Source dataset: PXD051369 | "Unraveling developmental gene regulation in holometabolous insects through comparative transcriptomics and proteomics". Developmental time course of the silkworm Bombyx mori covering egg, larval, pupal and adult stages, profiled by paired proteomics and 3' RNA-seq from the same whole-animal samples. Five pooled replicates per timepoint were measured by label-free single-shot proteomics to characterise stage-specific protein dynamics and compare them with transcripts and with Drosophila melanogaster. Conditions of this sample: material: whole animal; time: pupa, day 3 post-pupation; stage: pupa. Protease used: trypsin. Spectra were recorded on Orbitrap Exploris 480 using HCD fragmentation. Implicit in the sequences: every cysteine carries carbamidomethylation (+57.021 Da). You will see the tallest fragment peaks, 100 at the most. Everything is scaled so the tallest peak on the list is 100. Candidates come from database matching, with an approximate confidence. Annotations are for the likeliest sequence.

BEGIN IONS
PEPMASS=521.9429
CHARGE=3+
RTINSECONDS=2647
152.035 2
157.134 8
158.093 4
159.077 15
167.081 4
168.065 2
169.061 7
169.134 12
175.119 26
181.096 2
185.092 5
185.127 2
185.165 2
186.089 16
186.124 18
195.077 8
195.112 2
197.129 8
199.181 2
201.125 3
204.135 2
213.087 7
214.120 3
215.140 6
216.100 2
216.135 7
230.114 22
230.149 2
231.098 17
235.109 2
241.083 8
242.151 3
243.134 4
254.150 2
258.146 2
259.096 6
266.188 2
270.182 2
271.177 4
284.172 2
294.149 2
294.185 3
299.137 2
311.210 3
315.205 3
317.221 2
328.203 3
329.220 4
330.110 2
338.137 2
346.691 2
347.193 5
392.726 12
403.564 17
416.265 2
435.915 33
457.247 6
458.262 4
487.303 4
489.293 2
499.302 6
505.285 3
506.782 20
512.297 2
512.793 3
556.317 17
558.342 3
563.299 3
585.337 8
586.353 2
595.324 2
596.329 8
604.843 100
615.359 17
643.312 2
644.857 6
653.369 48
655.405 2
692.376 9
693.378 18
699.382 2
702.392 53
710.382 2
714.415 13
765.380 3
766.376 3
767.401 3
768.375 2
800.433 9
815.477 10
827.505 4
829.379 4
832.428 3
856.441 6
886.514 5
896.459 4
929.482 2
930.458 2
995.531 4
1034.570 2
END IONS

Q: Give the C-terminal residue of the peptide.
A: Arginine, symbol R.

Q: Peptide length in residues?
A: 13 residues long.

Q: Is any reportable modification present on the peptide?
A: None.

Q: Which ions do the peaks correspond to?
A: 175.119 is y1 +R | 499.302 is y4 +PVQ | 655.405 is y5 +R | 328.203 is y5++ | 392.726 is y6++ +E | 457.247 is y7++ +E | 506.782 is y8++ +V | 556.317 is y9++ +V | 604.843 is y10++ +P | 403.564 is y10+++ | 653.369 is y11++ +P | 435.915 is y11+++ | 259.096 is b2 +EE | 158.093 is y1-NH3 | 896.459 is y7-NH3 | 995.531 is y8-NH3 | 596.329 is y10-NH3++ | 644.857 is y11-NH3++ | 241.083 is b2-H2O | 338.137 is b3-H2O | 231.098 is a2 | 294.185 is internal PPV | 710.382 is internal PVVEER

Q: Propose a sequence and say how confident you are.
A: {"EEPPVVEERPVQR": "99%"}